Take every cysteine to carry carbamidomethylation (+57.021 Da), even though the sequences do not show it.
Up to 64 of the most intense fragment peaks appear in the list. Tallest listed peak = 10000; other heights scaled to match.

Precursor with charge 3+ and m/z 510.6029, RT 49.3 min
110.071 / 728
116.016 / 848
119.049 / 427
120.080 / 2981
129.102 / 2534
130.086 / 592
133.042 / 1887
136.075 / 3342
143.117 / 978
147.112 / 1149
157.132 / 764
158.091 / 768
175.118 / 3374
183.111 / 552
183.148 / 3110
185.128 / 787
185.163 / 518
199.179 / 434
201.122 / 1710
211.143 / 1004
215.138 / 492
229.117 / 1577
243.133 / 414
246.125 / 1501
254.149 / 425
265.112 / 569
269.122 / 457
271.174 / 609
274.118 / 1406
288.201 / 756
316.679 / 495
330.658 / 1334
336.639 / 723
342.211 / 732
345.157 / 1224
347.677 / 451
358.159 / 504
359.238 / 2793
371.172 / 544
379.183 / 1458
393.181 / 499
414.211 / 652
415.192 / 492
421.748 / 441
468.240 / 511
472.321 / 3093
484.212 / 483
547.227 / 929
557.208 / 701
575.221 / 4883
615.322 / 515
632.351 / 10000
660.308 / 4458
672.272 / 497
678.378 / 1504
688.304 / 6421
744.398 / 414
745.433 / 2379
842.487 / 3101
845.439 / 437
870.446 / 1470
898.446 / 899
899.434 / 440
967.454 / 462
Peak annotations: 175.118 [y(1) +R]; 288.201 [y(2) +L]; 359.238 [y(3) +A]; 472.321 [y(4) +I]; 632.351 [y(5) +C]; 316.679 [y(5)(2+)]; 745.433 [y(6) +I]; 842.487 [y(7) +P]; 421.748 [y(7)(2+)]; 415.192 [b(3) +ERE]; 575.221 [b(4) +C]; 688.304 [b(5) +L]; 393.181 [b(6)(2+) +P]; 898.446 [b(7) +I]; 158.091 [y(1)-17]; 271.174 [y(2)-17]; 342.211 [y(3)-17]; 615.322 [y(5)-17]; 269.122 [b(2)-17]; 557.208 [b(4)-18]; 547.227 [a(4)]; 660.308 [a(5)]; 870.446 [a(7)]; 157.132 [IA-28 internal]; 183.148 [LP-28 internal]; 185.128 [IA internal]; 211.143 [LP internal]; 246.125 [CL-28 internal]; 274.118 [CL internal]; 345.157 [CIA internal]; 371.172 [CLP internal]; 133.042 [immonium C(cam)]
ID: ERECLPICIALR
Assignment confidence: near certain
PTMs: only the fixed ones; Formula: C64H112N20O19S2; Calculated monoisotopic mass: 1528.7854 Da; Precursor error: +1.0 ppm; Observed mass: 1528.787 Da; Order not fixed by the main ion series: E1-E3

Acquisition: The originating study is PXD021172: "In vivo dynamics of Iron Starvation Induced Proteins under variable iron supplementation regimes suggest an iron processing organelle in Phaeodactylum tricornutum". The analysed material came from Phaeodactylum tricornutum. Conditions of this sample: material: cells. enzyme=trypsin. Acquisition was done on Q Exactive Plus.